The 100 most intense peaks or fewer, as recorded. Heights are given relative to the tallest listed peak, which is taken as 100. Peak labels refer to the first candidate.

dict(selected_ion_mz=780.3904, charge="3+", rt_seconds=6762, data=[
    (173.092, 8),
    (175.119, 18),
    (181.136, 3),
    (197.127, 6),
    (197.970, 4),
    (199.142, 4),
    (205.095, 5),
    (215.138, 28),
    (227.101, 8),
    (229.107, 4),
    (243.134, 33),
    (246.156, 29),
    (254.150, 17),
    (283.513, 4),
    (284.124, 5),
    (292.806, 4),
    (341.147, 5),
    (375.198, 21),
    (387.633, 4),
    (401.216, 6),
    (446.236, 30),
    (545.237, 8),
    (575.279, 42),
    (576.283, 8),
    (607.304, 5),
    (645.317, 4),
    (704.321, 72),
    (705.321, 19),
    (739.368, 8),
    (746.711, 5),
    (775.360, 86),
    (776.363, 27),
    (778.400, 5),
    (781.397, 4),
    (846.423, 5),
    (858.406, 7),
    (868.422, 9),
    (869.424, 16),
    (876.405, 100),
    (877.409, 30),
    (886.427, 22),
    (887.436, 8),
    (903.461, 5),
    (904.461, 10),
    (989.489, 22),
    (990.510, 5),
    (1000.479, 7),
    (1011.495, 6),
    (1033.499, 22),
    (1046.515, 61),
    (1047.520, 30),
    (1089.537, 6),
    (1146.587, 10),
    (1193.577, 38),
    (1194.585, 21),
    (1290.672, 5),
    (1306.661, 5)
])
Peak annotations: TA internal at 173.092 | y1 at 175.119 | FG internal at 205.095 | a2 at 215.138 | PE internal at 227.101 | b2 at 243.134 | y2 at 246.156 | VGP internal at 254.150 | GPE internal at 284.124 | PEN internal at 341.147 | y3 at 375.198 | y4 at 446.236 | y5 at 575.279 | y5+i at 576.283 | b6-18 at 607.304 | y12-17(2+) at 645.317 | y6 at 704.321 | y6+i at 705.321 | b7 at 739.368 | y7 at 775.360 | y7+i at 776.363 | b8-18 at 868.422 | y8 at 876.405 | y8+i at 877.409 | b8 at 886.427 | b8+i at 887.436 | y9 at 989.489 | b9 at 1033.499 | y10 at 1046.515 | y10+i at 1047.520 | b10 at 1146.587 | y11 at 1193.577 | y11+i at 1194.585 | y12 at 1306.661
Call: ELVGPENFFLFGLTAEEAEAR 0.99
PTMs: none | Intensity explained: 87% | Backbone bonds with an ion: 15 of 20 | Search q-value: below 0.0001 | Protein match: Alpha-1,4 glucan phosphorylase (Pden_4429, A1BAE9) | Residues: 665-685 | Residues whose order the peaks leave open: E1-L2, V3-N7

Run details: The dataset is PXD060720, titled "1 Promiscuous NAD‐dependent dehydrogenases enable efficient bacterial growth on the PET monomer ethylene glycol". The sample derives from Paracoccus denitrificans SD1. The study asks which enzymes let Paracoccus denitrificans grow on the PET monomer ethylene glycol. Label-free whole-cell proteomics compared cells grown on ethylene glycol with cells grown on glyoxylate, and also profiled laboratory-evolved strains grown on ethylene glycol. Sample details: material: cells. Protein digestion was performed with trypsin. Note that the data were acquired on Orbitrap Exploris 480 with HCD fragmentation.